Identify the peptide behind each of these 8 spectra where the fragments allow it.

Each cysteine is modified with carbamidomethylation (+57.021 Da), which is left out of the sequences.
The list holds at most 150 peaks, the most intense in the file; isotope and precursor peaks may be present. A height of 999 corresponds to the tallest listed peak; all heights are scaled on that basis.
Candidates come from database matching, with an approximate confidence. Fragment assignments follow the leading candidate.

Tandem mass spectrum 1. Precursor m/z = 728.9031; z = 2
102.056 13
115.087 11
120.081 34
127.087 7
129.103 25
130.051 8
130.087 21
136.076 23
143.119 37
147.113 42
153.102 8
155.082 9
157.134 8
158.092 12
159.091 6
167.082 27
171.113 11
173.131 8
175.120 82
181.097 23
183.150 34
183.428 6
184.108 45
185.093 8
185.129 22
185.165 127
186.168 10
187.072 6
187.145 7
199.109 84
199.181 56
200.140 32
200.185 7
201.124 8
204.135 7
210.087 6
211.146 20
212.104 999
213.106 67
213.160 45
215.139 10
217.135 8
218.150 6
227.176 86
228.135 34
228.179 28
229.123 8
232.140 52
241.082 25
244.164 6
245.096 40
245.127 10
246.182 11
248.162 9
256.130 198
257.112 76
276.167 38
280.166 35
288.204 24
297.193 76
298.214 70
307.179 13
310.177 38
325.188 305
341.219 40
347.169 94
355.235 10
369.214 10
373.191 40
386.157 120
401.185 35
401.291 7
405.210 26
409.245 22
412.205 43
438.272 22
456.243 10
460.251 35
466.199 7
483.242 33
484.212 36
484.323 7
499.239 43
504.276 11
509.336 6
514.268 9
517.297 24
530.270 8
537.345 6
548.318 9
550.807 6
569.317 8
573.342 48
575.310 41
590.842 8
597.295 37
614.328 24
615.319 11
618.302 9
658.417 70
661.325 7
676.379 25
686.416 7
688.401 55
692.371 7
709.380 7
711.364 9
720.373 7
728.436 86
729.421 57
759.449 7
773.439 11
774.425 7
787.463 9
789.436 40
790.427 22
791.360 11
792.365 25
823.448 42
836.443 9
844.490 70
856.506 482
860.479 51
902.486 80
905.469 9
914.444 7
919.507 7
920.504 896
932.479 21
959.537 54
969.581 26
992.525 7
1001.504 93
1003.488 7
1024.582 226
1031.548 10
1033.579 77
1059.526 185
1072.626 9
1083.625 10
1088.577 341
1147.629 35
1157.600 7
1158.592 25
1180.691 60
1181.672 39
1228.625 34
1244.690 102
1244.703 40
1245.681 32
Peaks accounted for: 1088.577 -> y(10)+, 1024.582 -> y(10)-CH4SO+, 256.130 -> b(3)+, 199.109 -> b(2)+, 175.120 -> y(1)+, 844.490 -> y(8)+, 688.401 -> y(6)+, 575.310 -> y(5)+, 341.219 -> a(4)+, 276.167 -> y(2)+, 228.135 -> a(3)+, 405.210 -> y(3)+, 181.097 -> b(2)-H2O+, 102.056 -> imm E, 158.092 -> y(1)-NH3+, 171.113 -> a(2)+, 504.276 -> y(4)+, 369.214 -> b(4)+, 787.463 -> y(7)+
Leading candidate: [Formyl]-LGGIPM[Oxidation]GVIAVETR
Probability: 0.40

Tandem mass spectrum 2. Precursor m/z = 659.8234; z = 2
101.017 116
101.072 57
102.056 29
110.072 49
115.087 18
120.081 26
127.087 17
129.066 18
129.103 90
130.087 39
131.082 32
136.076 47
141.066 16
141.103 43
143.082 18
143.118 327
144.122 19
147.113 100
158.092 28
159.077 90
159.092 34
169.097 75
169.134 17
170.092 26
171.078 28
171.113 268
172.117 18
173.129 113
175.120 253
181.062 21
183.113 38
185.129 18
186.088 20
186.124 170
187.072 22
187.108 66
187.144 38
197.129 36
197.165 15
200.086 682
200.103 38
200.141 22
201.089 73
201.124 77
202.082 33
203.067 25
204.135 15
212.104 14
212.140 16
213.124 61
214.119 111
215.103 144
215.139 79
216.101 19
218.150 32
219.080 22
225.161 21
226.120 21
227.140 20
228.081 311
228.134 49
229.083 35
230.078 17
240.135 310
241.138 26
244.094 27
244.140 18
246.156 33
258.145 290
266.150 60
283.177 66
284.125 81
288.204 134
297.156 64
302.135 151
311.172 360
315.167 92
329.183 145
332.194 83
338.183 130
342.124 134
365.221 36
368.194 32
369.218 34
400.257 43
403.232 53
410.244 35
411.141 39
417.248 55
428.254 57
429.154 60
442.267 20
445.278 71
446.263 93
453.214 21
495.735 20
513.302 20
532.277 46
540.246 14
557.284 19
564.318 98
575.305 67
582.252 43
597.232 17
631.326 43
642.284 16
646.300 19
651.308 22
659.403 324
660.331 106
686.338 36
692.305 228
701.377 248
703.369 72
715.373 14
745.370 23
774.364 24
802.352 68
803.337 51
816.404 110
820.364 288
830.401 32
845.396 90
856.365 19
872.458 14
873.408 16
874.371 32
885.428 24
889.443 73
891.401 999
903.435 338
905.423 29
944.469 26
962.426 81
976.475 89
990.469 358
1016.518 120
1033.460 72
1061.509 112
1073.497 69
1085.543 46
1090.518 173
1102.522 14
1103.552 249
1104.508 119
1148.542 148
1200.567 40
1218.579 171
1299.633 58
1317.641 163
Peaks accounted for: 891.401 -> y(7)+, 311.172 -> b(4)-H2O+, 990.469 -> y(8)+, 143.118 -> a(2)+, 240.135 -> b(3)-H2O+, 258.145 -> b(3)+, 820.364 -> y(6)+, 171.113 -> b(2)+, 175.120 -> y(1)+, 692.305 -> y(5)+, 1148.542 -> y(10)+, 329.183 -> b(4)+, 288.204 -> y(2)+, 1061.509 -> y(9)+, 802.352 -> y(6)-H2O+, 101.072 -> imm Q, 428.254 -> b(5)+, 403.232 -> y(3)+, 803.337 -> y(6)-NH3+, 532.277 -> y(4)+, 400.257 -> a(5)+, 410.244 -> b(5)-H2O+, 874.371 -> y(7)-NH3+, 102.056 -> imm E, 158.092 -> y(1)-NH3+, 241.138 -> b(3)-H2O+ isotope, 651.308 -> p-NH3++, 495.735 -> y(8)++, 144.122 -> a(2)+ isotope, 172.117 -> b(2)+ isotope
Leading candidate: GLSAVAQCES[Formyl]LR
Probability: 0.90
Modifications: formylation on S10
Theoretical neutral mass: 1317.6347 Da
Bond coverage: 10 of 11
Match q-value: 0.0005
Taxon: Sordaria macrospora

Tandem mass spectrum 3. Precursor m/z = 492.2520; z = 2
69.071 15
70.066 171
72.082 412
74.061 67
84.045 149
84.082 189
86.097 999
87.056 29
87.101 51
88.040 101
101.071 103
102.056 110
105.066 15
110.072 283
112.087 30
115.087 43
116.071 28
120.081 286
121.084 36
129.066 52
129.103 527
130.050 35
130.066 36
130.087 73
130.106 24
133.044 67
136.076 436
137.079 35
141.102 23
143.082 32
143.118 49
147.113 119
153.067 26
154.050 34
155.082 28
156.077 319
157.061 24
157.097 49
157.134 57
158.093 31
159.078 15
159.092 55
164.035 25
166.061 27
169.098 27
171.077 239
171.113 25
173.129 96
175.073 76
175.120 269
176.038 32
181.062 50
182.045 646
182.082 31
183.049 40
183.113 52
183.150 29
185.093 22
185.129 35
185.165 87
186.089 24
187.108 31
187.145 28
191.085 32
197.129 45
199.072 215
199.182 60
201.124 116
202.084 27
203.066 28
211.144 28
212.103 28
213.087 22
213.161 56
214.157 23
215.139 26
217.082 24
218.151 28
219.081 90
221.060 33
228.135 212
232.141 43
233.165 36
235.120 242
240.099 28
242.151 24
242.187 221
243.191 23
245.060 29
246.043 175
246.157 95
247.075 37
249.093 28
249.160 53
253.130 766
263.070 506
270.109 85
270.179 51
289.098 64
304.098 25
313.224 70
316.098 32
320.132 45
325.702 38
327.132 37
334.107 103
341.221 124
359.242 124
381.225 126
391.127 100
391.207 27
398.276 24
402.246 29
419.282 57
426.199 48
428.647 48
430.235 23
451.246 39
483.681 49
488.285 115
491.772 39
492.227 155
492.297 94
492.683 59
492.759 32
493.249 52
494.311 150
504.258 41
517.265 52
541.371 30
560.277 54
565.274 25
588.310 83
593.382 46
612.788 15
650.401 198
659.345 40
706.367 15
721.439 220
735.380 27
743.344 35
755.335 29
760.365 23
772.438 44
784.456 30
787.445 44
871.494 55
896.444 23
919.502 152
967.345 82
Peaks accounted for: 86.097 -> imm L/I, 253.130 -> y(2)+, 263.070 -> b(2)+, 72.082 -> imm V, 156.077 -> y(1)+, 110.072 -> imm H, 235.120 -> y(2)-H2O+, 721.439 -> y(7)+, 199.072 -> b(2)-CH4SO+, 228.135 -> internal AGV, 650.401 -> y(6)+, 84.082 -> imm K-NH3, 70.066 -> imm P, 494.311 -> y(4)+, 381.225 -> y(3)+, 341.221 -> internal AGVL, 334.107 -> b(3)+, 88.040 -> a(1)+, 391.127 -> b(4)+, 270.109 -> b(3)-CH4SO+, 270.179 -> internal GVL, 87.101 -> imm L/I isotope, 426.199 -> b(5)-CH4SO+, 593.382 -> y(5)+, 325.702 -> y(6)++, 327.132 -> b(4)-CH4SO+, 316.098 -> b(3)-H2O+, 245.060 -> b(2)-H2O+, 398.276 -> internal GVLK
Leading candidate: DM[Oxidation]AGVLKPH
Probability: 0.99
Modifications: oxidation on M2
Theoretical neutral mass: 982.4906 Da
Bond coverage: 7 of 8
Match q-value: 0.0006
Taxon: Sordaria macrospora

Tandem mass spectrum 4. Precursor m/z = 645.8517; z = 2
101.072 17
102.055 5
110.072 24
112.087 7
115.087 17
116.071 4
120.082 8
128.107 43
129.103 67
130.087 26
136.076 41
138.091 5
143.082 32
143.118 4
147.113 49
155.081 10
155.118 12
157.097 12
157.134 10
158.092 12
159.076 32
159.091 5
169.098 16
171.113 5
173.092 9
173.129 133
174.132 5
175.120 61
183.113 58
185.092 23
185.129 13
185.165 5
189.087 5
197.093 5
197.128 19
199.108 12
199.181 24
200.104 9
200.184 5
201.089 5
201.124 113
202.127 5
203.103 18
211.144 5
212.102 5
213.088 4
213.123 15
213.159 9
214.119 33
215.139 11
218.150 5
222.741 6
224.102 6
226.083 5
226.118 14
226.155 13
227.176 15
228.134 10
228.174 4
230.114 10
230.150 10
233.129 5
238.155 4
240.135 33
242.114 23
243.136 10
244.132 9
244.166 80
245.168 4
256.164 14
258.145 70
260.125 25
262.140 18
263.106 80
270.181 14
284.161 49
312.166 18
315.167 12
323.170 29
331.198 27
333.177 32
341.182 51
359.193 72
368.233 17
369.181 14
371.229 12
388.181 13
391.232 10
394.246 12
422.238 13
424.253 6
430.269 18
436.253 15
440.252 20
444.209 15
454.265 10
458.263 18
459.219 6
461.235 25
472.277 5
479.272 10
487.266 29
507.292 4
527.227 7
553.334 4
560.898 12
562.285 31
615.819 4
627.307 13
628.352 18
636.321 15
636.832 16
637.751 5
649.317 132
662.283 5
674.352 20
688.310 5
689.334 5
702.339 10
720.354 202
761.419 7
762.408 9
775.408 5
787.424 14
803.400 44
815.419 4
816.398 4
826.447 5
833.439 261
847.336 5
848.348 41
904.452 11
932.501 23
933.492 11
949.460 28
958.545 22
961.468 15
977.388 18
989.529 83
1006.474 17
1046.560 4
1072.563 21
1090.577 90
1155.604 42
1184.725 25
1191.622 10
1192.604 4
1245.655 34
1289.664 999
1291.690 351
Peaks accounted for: 833.439 -> y(8)+, 720.354 -> y(7)+, 173.129 -> a(2)+, 649.317 -> y(6)+, 201.124 -> b(2)+, 1090.577 -> y(11)+, 989.529 -> y(10)+, 359.193 -> b(4)+, 258.145 -> internal TGV, 129.103 -> y(1)-H2O+, 183.113 -> b(2)-H2O+, 341.182 -> b(4)-H2O+, 147.113 -> y(1)+, 284.161 -> b(3)-H2O+, 240.135 -> internal TGV-H2O, 333.177 -> y(3)+, 562.285 -> y(5)+, 331.198 -> a(4)+, 130.087 -> y(1)-NH3+, 260.125 -> internal TTG, 461.235 -> y(4)+, 932.501 -> y(9)+, 242.114 -> internal TTG-H2O, 1072.563 -> y(11)-H2O+, 440.252 -> b(5)-H2O+, 262.140 -> y(2)+, 430.269 -> a(5)+, 458.263 -> b(5)+, 101.072 -> imm Q, 444.209 -> y(4)-NH3+, 270.181 -> internal GVL, 388.181 -> internal ASTQ, 371.229 -> internal TGVL, 315.167 -> y(3)-H2O+, 1191.622 -> y(12)+, 702.339 -> y(7)-H2O+, 244.132 -> y(2)-H2O+, 174.132 -> a(2)+ isotope, 202.127 -> b(2)+ isotope, 553.334 -> b(6)-H2O+
Leading candidate: VTTGVLASTQAS[Formyl]K
Probability: 0.90
Modifications: formylation on S12
Theoretical neutral mass: 1289.6827 Da
Bond coverage: 12 of 12
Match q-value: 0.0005
Taxon: Sordaria macrospora

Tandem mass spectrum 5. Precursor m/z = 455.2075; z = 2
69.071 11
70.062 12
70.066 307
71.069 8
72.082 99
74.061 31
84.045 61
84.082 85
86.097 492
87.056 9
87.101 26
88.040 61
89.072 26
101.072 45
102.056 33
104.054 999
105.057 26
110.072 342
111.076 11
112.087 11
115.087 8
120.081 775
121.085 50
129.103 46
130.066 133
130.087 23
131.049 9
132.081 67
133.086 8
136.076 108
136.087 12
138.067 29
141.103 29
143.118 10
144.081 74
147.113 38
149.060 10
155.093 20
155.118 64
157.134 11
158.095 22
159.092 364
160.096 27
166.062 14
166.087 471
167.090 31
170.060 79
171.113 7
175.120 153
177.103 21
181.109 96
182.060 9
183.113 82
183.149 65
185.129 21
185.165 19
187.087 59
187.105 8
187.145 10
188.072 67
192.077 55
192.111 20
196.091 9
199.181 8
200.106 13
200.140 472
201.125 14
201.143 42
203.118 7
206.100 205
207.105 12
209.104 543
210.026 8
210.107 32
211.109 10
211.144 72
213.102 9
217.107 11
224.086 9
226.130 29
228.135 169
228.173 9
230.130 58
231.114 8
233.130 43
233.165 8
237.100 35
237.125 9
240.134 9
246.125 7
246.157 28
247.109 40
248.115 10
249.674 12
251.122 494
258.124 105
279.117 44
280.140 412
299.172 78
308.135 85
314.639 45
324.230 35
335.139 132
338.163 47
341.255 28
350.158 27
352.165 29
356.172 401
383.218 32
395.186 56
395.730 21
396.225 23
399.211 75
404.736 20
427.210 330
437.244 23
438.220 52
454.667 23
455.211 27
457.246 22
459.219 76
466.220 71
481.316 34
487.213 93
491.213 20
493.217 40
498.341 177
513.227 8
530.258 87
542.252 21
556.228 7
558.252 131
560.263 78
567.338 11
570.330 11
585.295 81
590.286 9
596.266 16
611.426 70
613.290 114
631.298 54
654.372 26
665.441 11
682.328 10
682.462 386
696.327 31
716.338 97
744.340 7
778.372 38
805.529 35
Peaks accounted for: 104.054 -> imm M, 120.081 -> imm F, 251.122 -> a(2)+, 166.087 -> y(1)+, 280.140 -> internal AHA, 356.172 -> internal FAH, 159.092 -> imm W, 110.072 -> imm H, 427.210 -> internal FAHA, 558.252 -> b(5)+, 716.338 -> a(6)+, 487.213 -> b(4)+, 530.258 -> a(5)+, 560.263 -> y(4)+, 459.219 -> a(4)+, 466.220 -> internal AHAW, 395.186 -> internal HAW, 631.298 -> y(5)+, 121.085 -> imm F isotope, 279.117 -> b(2)+, 778.372 -> y(6)+, 167.090 -> y(1)+ isotope, 352.165 -> y(2)+, 160.096 -> imm W isotope, 455.211 -> p++, 350.158 -> b(3)+, 105.057 -> imm M isotope, 542.252 -> y(4)-H2O+, 111.076 -> imm H isotope, 744.340 -> b(6)+
Leading candidate: MFAHAWF
Probability: 0.75

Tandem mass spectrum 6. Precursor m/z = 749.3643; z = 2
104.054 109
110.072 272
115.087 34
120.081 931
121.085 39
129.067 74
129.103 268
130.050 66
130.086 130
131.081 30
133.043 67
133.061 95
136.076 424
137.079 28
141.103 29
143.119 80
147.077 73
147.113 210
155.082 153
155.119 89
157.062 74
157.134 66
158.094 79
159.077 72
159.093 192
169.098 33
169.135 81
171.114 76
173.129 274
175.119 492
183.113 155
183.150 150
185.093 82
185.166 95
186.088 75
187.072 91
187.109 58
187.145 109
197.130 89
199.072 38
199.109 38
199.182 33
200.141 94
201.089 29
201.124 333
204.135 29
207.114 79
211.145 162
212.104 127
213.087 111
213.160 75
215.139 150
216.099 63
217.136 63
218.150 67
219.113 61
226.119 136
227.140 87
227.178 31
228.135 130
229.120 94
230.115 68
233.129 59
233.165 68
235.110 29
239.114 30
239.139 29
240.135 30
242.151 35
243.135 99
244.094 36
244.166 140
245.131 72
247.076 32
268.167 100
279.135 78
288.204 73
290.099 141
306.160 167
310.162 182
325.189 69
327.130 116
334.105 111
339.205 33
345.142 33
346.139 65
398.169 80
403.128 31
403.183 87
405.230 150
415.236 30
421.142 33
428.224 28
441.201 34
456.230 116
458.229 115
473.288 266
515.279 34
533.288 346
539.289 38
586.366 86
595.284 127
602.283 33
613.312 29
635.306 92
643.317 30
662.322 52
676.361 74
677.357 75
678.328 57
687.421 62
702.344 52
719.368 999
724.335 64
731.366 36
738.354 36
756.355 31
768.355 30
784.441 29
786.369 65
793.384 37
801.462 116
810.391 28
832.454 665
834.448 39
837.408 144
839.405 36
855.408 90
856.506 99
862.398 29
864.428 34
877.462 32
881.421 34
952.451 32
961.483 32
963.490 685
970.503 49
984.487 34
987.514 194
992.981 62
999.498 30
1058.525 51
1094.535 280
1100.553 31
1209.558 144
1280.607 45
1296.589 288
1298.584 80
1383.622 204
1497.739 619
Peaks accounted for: 719.368 -> y(5)+, 963.490 -> y(7)+, 832.454 -> y(6)+, 175.119 -> y(1)+, 533.288 -> y(4)+, 201.124 -> b(2)+, 1296.589 -> y(10)+, 1094.535 -> y(8)+, 173.129 -> a(2)+, 1383.622 -> y(11)+, 159.093 -> imm W, 306.160 -> y(2)+, 183.113 -> b(2)-H2O+, 405.230 -> y(3)+, 1209.558 -> y(9)+, 290.099 -> internal SSD, 334.105 -> internal SDM, 104.054 -> imm M, 403.183 -> b(4)+, 158.094 -> y(1)-NH3+, 702.344 -> y(5)-NH3+, 515.279 -> y(4)-H2O+, 421.142 -> internal SSDM
Leading candidate: LSSDMMLWQVMR isolated at M+1
Probability: 0.99
Modifications: none
Theoretical neutral mass: 1495.6986 Da
Bond coverage: 11 of 11
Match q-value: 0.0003
Taxon: Sordaria macrospora

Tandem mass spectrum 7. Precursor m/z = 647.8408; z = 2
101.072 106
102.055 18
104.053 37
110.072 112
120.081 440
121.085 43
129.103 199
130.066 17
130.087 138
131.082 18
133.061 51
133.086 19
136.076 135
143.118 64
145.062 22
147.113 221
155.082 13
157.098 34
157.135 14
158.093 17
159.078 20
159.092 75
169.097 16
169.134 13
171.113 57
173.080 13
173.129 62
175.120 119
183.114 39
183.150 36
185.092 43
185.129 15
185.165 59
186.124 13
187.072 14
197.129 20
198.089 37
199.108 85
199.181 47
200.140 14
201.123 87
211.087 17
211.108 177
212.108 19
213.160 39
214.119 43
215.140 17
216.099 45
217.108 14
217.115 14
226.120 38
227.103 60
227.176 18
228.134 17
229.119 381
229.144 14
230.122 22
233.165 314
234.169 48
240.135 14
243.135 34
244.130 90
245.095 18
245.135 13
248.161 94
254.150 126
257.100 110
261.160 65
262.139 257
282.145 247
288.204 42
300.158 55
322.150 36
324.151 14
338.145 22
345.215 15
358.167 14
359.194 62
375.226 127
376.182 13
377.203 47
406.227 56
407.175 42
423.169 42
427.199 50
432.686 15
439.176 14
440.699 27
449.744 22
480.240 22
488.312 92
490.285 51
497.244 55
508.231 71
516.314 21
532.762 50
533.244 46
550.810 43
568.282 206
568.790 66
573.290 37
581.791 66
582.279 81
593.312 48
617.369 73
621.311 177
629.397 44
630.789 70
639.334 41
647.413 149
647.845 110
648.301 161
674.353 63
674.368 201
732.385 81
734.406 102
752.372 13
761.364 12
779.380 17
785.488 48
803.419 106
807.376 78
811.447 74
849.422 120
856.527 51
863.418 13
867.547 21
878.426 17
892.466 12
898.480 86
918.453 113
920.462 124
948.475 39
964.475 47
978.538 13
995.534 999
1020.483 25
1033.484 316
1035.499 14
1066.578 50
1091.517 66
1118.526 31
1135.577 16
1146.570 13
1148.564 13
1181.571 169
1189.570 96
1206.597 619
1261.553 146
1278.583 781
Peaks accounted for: 995.534 -> y(8)+, 229.119 -> b(2)+, 262.139 -> y(2)+, 282.145 -> b(3)-H2O+, 147.113 -> y(1)+, 129.103 -> y(1)-H2O+, 621.311 -> b(6)+, 211.108 -> b(2)-H2O+, 130.087 -> y(1)-NH3+, 375.226 -> y(3)+, 920.462 -> b(8)+, 110.072 -> imm H, 647.845 -> p++, 488.312 -> y(4)+, 244.130 -> y(2)-H2O+, 201.123 -> a(2)+, 898.480 -> y(7)+, 807.376 -> b(7)+, 159.092 -> imm W, 811.447 -> y(6)+, 508.231 -> internal PSHW, 406.227 -> y(6)++, 300.158 -> b(3)+, 1066.578 -> y(9)+, 639.334 -> p-NH3++, 322.150 -> internal PSH, 230.122 -> b(2)+ isotope, 449.744 -> y(7)++, 212.108 -> b(2)-H2O+ isotope, 1135.577 -> y(10)-H2O+, 1148.564 -> b(10)+, 245.135 -> y(2)-H2O+ isotope, 892.466 -> a(8)+
Leading candidate: [Formyl]-LSAPSHWLLDK
Probability: 0.50
Not ruled out: LS[Formyl]APSHWLLDK (confidence 0.35)
Positional isomers that this scan does not fully resolve.
Taxon: Sordaria macrospora

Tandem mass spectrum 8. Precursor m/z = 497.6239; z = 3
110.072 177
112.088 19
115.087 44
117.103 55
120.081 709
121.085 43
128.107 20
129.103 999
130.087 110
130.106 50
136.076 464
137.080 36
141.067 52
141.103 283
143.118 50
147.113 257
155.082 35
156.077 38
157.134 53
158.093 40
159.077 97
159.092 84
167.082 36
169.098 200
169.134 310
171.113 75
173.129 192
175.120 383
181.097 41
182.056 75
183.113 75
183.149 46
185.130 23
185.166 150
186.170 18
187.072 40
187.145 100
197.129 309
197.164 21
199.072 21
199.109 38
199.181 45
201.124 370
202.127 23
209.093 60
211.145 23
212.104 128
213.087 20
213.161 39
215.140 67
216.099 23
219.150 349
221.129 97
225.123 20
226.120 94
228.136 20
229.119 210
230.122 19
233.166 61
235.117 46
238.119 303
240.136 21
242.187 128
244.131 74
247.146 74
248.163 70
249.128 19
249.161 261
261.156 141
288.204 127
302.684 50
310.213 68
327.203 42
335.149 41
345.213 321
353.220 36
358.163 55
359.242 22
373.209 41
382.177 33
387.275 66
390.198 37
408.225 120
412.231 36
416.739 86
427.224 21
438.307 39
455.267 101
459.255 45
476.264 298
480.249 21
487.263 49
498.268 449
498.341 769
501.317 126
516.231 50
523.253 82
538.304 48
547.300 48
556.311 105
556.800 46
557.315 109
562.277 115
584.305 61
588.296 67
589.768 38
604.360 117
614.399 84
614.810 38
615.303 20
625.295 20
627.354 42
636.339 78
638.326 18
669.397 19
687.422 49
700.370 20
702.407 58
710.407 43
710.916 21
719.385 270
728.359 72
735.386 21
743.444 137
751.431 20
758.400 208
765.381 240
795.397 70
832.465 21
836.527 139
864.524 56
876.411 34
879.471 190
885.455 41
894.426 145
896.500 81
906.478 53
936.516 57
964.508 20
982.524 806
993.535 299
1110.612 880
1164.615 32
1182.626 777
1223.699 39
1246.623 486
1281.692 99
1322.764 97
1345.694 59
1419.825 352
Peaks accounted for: 129.103 -> y(1)-H2O+, 1110.612 -> y(10)+, 982.524 -> y(9)+, 1419.825 -> y(13)+, 345.213 -> y(3)+, 141.103 -> a(2)+, 147.113 -> y(1)+, 169.098 -> b(2)+, 130.087 -> y(1)-NH3+, 556.311 -> y(5)+, 1322.764 -> y(12)+, 221.129 -> y(4)-H2O++, 248.163 -> y(2)+, 310.213 -> internal PVI, 130.106 -> y(1)-H2O+ isotope, 547.300 -> y(10)-NH3++, 538.304 -> y(5)-H2O+, 459.255 -> y(4)+, 710.407 -> y(13)++, 327.203 -> y(3)-H2O+, 885.455 -> y(8)+, 438.307 -> internal PVIK, 1223.699 -> y(11)+, 964.508 -> y(9)-H2O+, 669.397 -> y(6)+
Leading candidate: APVIKPS[Formyl]TLPNPTK
Probability: 0.55
Not ruled out: APVIKPST[Formyl]LPNPTK (confidence 0.35)
Positional isomers that this scan does not fully resolve.
Taxon: Sordaria macrospora

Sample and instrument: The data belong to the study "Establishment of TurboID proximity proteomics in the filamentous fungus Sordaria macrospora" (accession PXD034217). Derived from Sordaria macrospora. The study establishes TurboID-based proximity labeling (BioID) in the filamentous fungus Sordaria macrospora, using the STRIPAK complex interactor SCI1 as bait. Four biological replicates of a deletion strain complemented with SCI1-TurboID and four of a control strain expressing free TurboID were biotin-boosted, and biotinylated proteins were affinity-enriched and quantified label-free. enzyme=trypsin. These spectra were measured on Q Exactive HF. Where isotope peaks gave a fragment's charge, it was converted to its singly charged m/z.